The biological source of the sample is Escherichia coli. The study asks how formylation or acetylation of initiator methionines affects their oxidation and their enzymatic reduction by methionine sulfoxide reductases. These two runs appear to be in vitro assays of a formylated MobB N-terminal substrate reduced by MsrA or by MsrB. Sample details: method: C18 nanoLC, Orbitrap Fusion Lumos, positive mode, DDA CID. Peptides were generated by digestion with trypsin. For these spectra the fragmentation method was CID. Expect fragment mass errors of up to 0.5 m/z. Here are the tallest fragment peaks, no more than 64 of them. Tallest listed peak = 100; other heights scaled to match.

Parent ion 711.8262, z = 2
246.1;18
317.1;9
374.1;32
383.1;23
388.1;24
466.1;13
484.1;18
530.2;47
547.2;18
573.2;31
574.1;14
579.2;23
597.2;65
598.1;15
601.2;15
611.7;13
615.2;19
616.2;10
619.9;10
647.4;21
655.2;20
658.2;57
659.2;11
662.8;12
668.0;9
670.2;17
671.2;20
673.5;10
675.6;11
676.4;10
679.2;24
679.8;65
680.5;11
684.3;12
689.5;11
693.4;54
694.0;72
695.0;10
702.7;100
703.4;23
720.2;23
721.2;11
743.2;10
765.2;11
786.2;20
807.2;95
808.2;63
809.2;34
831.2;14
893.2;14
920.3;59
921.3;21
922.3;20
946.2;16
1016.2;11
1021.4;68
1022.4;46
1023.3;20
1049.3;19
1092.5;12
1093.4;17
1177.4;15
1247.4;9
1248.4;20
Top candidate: LSEM[+15.9949]C[+57.0215]QGAGVQAR
Estimated confidence: very high
PTMs: oxidation on M4 and carbamidomethylation on C5
Chemical formula: C55H95N19O21S2
Calculated monoisotopic mass: 1421.6391 Da
Identified fragments: 246.1 = y2 | 374.1 = y3 | 530.2 = y5 | 547.2 = y10 2+ | 601.2 = y6 | 611.7 = y11 2+ | 658.2 = y7 | 659.2 = y7 iso1 | 702.7 = parent-H2O 2+ | 765.2 = b6 | 786.2 = y8 | 893.2 = b8 | 946.2 = y9 | 1049.3 = b10 | 1093.4 = y10 | 1177.4 = b11 | 1248.4 = b12